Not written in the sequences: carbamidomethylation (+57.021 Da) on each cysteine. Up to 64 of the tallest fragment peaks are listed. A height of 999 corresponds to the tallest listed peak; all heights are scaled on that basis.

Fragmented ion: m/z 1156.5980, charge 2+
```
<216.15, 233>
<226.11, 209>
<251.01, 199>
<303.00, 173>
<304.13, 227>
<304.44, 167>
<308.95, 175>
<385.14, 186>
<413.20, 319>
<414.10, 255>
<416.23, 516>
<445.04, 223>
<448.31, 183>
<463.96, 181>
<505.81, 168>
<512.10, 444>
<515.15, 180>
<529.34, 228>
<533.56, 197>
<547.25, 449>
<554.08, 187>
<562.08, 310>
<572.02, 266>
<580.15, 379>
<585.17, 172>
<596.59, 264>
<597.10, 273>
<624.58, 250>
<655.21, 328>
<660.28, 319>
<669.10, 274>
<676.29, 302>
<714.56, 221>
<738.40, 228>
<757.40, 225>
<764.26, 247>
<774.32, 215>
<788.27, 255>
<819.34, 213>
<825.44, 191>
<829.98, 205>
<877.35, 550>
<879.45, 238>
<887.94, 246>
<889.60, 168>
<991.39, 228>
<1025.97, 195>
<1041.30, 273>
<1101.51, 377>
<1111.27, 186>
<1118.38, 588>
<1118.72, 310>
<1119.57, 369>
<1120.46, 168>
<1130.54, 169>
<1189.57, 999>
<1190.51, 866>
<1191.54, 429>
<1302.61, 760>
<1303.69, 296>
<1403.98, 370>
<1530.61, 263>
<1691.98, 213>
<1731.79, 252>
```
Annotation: 303.00 (y2 +QR); 416.23 (y3 +L); 529.34 (y4 +L); 676.29 (y5 +F); 877.35 (y7 +SN); 1118.38 (y9 +QL); 1189.57 (y10 +A); 1302.61 (y11 +L); 1530.61 (y13 +DL); 1731.79 (y15 +NS); 1101.51 (y9-17); 764.26 (b7-18); 1190.51 (y10 isotope); 1303.69 (y11 isotope)
Likeliest peptide: TYSQTNSDLLAQLSNFLLQR
Certainty: firm, 99%
Error: +0.3 ppm
Intensity explained: 34%
Bond coverage: 10 of 19
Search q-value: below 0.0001
Organism: Trichodesmium erythraeum
Measured neutral mass: 2311.181 Da

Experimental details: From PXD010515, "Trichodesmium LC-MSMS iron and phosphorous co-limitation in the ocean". Source organism: Trichodesmium erythraeum IMS101. The sample: strain: IMS101. The protease here was trypsin. Spectrometer: Orbitrap Fusion. Expect fragment mass errors of up to 0.5 m/z.